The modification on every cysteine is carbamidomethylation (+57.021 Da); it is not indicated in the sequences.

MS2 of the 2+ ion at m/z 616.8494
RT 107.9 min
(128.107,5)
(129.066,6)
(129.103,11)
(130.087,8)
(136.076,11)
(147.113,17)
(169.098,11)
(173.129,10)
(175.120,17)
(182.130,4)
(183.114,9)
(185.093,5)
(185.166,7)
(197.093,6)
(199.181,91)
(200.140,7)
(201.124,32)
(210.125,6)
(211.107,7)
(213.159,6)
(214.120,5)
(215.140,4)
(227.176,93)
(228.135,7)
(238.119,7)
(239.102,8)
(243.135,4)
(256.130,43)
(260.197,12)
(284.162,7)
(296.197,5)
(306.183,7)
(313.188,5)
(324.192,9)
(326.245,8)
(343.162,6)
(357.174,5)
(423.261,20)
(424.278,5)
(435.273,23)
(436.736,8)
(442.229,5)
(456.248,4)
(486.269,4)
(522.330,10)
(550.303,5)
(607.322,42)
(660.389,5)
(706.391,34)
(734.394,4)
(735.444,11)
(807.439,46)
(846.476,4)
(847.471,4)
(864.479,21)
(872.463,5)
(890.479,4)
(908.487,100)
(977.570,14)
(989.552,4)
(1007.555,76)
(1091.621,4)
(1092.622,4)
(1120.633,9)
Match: [Acetyl]-VNIENVVYLK (likely, 80%)
Precursor neutral mass: 1231.684 Da
Ions assigned:
256.130 b2
864.479 y7
423.261 y3
147.113 y1
977.570 y8
260.197 y2
129.103 y1-H2O
735.444 y6
136.076 imm(Y)
522.330 y4
130.087 y1-NH3
239.102 b2-NH3
238.119 b2-H2O
228.135 a2
343.162 ENV internal
313.188 NVV internal
442.229 ENVV internal
846.476 y7-H2O
1092.622 y9 isotope
1091.621 y9
456.248 IENV internal

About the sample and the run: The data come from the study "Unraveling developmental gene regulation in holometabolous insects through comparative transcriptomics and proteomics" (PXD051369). Sample species: Bombyx mori. Sample conditions: material: whole animal; time: pupa, day 3 post-pupation; stage: pupa. Digest: trypsin. Fragmentation was carried out by HCD, with Orbitrap Exploris 480 as the instrument.